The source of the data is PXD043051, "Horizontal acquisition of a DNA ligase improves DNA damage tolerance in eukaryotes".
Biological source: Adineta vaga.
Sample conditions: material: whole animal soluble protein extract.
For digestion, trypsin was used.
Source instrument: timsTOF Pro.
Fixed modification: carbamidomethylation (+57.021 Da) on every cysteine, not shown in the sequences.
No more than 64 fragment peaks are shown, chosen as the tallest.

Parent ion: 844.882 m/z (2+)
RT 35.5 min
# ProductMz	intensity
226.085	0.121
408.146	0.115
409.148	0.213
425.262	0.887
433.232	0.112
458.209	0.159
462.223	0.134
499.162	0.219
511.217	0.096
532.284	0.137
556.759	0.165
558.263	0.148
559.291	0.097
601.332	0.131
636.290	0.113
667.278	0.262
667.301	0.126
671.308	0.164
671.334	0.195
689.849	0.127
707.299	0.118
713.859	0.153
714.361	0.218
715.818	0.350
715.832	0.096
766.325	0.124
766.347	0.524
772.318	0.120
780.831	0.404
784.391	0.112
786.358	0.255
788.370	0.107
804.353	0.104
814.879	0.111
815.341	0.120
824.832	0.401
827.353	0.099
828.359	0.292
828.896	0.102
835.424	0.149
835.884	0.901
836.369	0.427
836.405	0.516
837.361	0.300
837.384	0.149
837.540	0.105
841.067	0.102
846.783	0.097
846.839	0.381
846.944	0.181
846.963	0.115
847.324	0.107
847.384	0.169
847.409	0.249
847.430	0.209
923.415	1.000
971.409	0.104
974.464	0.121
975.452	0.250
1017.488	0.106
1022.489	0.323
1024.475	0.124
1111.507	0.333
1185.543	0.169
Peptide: KMEDYVHDMDHIR, 0.99
Theoretical neutral mass: 1687.7447 Da | Intensity explained: 40% | Cleavages seen: 7 of 12 | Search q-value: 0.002 | From protein: EF-hand domain-containing protein (EDS130_LOCUS27507, A0A816BU54) | Protein positions: 38-50 | Order not shown by the fragments: M2-D4, M9-D10, H11-R13
What each peak is: [(425.262, "y3"), (671.334, "y5"), (786.358, "y6"), (923.415, "y7"), (1022.489, "y8"), (1185.543, "y9"), (780.831, "y12^2+"), (667.278, "b5"), (766.347, "b6"), (772.318, "y12-17^2+"), (835.884, "precursor-18^2+"), (836.369, "precursor-17^2+"), (499.162, "HDMD internal")]